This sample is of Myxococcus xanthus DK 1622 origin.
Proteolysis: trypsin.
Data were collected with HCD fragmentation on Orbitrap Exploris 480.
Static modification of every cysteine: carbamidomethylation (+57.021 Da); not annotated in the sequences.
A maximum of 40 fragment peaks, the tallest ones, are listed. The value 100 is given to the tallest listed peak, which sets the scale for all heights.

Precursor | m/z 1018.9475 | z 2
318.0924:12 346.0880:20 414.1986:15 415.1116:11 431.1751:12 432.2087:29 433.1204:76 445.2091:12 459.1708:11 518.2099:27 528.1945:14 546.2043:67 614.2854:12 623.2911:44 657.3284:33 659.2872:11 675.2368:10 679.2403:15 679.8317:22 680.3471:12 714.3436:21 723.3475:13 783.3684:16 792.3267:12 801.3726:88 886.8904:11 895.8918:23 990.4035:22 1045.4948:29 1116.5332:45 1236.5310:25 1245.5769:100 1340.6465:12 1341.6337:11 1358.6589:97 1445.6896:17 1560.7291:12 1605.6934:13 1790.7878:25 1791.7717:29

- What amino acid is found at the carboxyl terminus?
  Aspartate (D)

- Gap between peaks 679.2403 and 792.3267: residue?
  The distance between the peaks is 113.0864, which fits the residue mass of leucine or isoleucine (L/I), 113.0841.

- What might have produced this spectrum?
    KTDSPGAGSPFAEISDDDID | 99%

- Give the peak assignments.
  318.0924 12 internal SDD
346.0880 20 internal DDD
414.1986 15 b4-H2O
415.1116 11 ?
431.1751 12 internal ISDD
432.2087 29 b4
433.1204 76 internal SDDD
445.2091 12 internal PFAE
459.1708 11 y4-H2O
518.2099 27 ?
528.1945 14 ?
546.2043 67 ?
614.2854 12 b13-H2O++
623.2911 44 b13++
657.3284 33 b7
659.2872 11 ?
675.2368 10 ?
679.2403 15 y6
679.8317 22 b14++
680.3471 12 ?
714.3436 21 b8
723.3475 13 b15++
783.3684 16 b9-H2O
792.3267 12 y7
801.3726 88 b9
886.8904 11 b18-H2O++
895.8918 23 b18++
990.4035 22 ?
1045.4948 29 b11
1116.5332 45 b12
1236.5310 25 y11
1245.5769 100 b13
1340.6465 12 b14-H2O
1341.6337 11 b14-NH3
1358.6589 97 b14
1445.6896 17 b15
1560.7291 12 b16
1605.6934 13 y16
1790.7878 25 b18
1791.7717 29 ?

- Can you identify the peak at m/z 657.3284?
  The m/z 657.3284 peak is b7, meaning the first 7 residues (KTDSPGA), charge 1+.

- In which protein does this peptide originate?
  Gliding motility protein MglB (mglB, Q1DB03), residues 135 to 154.